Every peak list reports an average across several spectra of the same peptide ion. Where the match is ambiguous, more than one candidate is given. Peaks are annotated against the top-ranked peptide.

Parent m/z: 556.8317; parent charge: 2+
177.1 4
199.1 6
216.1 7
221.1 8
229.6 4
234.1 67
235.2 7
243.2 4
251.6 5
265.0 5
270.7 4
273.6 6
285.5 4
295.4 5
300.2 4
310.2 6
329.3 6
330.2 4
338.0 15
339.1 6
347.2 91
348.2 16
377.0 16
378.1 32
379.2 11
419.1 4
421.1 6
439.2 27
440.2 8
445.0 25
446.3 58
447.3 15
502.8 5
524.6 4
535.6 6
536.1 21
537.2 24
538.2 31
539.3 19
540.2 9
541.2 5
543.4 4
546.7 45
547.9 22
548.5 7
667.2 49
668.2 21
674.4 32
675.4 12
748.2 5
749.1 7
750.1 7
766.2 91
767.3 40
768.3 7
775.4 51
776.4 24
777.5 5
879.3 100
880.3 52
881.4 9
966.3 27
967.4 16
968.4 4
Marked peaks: 347.2 [y3], 234.1 [y2], 446.3 [y4], 775.4 [y7], 667.2 [b6], 674.4 [y6], 439.2 [b4], 445.0 [y8^2], 776.4 [y7 isotope], 537.2 [b5-NH3], 668.2 [b6 isotope], 447.3 [y4 isotope], 338.0 [y6^2 or b3], 675.4 [y6 isotope], 440.2 [b4 isotope], 216.1 [y2-H2O], 310.2 [a3], 421.1 [b4-H2O]
Proposed peptides:
1. Q[Gln->pyro-Glu]LITDLVISK - firm, 99%
Modified residues: cyclisation to pyroglutamate on Q1 | Calculated mass: 1111.6489 Da | Explained intensity: 43% | Bonds covered: 6 of 9 | Order taken from the database: Q1-L2, D5-L6, S9-K10

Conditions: The specimen is from Rattus norvegicus. Fragmentation was carried out by CID. Expect fragment mass errors of up to 0.5 m/z.